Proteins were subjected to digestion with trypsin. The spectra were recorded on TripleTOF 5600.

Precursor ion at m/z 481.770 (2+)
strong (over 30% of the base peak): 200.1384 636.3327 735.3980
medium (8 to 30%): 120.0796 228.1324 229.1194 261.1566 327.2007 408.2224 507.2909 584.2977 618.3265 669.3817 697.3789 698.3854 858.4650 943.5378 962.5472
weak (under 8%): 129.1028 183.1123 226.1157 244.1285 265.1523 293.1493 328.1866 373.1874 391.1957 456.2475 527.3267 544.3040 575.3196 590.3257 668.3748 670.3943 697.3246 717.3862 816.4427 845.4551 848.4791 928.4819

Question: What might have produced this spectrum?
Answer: NLVEVFNK
Confidence in the match: confident

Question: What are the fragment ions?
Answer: {"735.3980": "y6", "636.3327": "y5", "200.1384": "a2", "228.1324": "b2", "408.2224": "y3", "507.2909": "y4", "261.1566": "y2", "327.2007": "b3", "618.3265": "y5-H2O", "120.0796": "immonium F", "229.1194": "VE internal", "328.1866": "VEV internal", "717.3862": "y6-H2O", "129.1028": "y1-H2O", "244.1285": "y2-NH3", "456.2475": "b4", "848.4791": "y7", "391.1957": "y3-NH3"}